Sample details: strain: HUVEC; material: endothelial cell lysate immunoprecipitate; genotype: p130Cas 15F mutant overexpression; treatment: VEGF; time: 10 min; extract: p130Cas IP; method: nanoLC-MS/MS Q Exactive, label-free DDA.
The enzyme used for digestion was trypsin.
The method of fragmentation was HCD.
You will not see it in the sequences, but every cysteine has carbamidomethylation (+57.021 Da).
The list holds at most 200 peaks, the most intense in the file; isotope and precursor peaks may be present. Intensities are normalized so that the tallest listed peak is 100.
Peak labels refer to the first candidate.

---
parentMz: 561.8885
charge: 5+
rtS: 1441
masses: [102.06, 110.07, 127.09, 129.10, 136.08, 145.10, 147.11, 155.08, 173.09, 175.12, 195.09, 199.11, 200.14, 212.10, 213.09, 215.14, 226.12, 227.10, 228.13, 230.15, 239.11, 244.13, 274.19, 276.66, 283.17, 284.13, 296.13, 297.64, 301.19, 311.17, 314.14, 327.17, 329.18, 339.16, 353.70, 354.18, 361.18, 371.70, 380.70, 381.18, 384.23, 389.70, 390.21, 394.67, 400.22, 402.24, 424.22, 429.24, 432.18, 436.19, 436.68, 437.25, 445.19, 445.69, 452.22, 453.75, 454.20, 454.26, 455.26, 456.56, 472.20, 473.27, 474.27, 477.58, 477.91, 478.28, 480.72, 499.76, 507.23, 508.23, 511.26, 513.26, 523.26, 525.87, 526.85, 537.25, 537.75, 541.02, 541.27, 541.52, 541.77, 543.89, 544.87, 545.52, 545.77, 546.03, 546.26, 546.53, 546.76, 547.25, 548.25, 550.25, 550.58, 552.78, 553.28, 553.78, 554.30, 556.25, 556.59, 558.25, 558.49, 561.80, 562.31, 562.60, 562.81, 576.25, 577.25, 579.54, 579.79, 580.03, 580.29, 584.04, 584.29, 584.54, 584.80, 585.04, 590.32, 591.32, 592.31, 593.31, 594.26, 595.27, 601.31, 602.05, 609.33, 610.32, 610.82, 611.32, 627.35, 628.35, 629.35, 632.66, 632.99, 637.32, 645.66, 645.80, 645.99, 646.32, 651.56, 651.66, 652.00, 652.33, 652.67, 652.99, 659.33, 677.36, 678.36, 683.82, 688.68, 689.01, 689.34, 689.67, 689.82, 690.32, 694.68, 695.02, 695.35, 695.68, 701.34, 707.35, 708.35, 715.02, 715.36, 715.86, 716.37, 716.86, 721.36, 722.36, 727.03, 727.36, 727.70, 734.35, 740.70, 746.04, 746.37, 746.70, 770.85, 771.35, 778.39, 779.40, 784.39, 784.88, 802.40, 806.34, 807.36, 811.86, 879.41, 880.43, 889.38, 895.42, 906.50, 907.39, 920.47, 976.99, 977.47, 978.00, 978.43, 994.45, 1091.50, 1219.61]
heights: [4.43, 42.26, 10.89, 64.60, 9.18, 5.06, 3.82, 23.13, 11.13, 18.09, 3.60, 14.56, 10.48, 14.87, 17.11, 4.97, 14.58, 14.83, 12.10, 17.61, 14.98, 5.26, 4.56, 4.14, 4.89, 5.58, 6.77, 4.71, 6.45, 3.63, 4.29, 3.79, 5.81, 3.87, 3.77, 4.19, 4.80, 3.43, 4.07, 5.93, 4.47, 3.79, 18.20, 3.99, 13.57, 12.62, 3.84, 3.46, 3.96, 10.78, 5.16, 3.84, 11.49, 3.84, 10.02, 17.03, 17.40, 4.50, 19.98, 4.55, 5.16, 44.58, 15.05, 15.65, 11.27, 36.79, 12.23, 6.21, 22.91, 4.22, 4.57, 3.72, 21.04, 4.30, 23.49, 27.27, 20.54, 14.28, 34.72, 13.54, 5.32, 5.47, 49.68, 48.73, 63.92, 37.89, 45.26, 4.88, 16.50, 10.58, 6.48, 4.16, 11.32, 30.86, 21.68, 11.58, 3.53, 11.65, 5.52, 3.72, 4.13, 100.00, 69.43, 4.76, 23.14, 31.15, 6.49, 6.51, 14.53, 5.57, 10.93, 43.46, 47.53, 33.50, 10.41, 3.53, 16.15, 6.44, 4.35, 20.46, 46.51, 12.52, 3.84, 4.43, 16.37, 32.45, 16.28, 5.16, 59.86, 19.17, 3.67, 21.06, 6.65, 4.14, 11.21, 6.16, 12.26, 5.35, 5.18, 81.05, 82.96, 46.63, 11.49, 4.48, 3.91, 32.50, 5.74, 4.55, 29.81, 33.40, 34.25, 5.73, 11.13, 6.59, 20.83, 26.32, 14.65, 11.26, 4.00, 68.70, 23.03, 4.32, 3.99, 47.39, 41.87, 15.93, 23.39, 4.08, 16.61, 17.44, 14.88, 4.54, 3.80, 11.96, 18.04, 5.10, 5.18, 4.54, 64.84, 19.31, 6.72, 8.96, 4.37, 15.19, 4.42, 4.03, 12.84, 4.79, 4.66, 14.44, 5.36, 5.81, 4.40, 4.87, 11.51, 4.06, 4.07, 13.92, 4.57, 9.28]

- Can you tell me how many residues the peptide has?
  Length: 28 residues.

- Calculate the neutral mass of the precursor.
  Using (m/z − 1.00728) × 5, the mass is 2804.406 Da.

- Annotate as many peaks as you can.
  175.12: y1 +R, 390.21: y3 +QS, 590.32: y5 +SI, 677.36: y6 +S, 778.39: y7 +T, 389.70: y7(2+), 906.50: y8 +K, 453.75: y8(2+), 511.26: y9(2+) +D, 1219.61: y11 +PT, 610.32: y11(2+), 715.86: y13(2+) +PN, 477.58: y13(3+), 784.39: y14(2+) +H, 523.26: y14(3+), 632.66: y18(3+), 976.99: y19(2+) +G, 651.66: y19(3+), 694.68: y20(3+) +E, 727.03: y21(3+) +P, 746.04: y22(3+) +G, 230.15: b2 +TK, 301.19: b3 +A, 402.24: b4 +T, 473.27: b5 +A, 627.35: b7 +PG, 380.70: y7-H2O(2+), 552.78: y10-H2O(2+), 601.31: y11-H2O(2+), 707.35: y13-NH3(2+), 283.17: b3-H2O, 384.23: b4-H2O, 455.26: b5-H2O, 228.13: b5-H2O(2+), 276.66: b6-H2O(2+), 609.33: b7-H2O, 353.70: b8-H2O(2+), 784.88: b17-H2O(2+), 558.49: precursor-NH3(5+), 127.09: int. PG-CO, 145.10: int. AT-CO, 155.08: int. PG, 173.09: int. AT, 199.11: int. PT, 200.14: int. KA, 212.10: int. PN, 215.14: int. TL, 226.12: int. APG, 227.10: int. PE, 244.13: int. DK, 284.13: int. GPE, 296.13: int. PTD-H2O, 311.17: int. SIQ-H2O, 314.14: int. PTD, 327.17: int. TAPG, 329.18: int. SIQ, 381.18: int. PGPE, 102.06: Imm-E, 110.07: Imm-H, 454.26: y8(2+) iso1, 474.27: b5 iso1, 477.91: y13(3+) iso1, 553.28: y10-H2O(2+) iso1, 553.78: y10-H2O(2+) iso2, 591.32: y5 iso1, 610.82: y11(2+) iso1, 611.32: y11(2+) iso2, 628.35: b7 iso1, 632.99: y18(3+) iso1, 652.00: y19(3+) iso1, 652.33: y19(3+) iso2, 652.67: y19(3+) iso3, 678.36: y6 iso1, 695.02: y20(3+) iso1, 695.35: y20(3+) iso2, 695.68: y20(3+) iso3, 716.37: y13(2+) iso1, 716.86: y13(2+) iso2, 727.36: y21(3+) iso1, 727.70: y21(3+) iso2, 746.37: y22(3+) iso1, 746.70: y22(3+) iso2

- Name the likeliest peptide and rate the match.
  TKATAPGPEGGGTLHPNPTDKTSSIQSR, probability 0.99

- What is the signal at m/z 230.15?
  The peak at m/z 230.15 comes from b2, that is, the first 2 residues (TK), charge 1+.

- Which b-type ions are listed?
  b2, b3, b4, b5 and b7.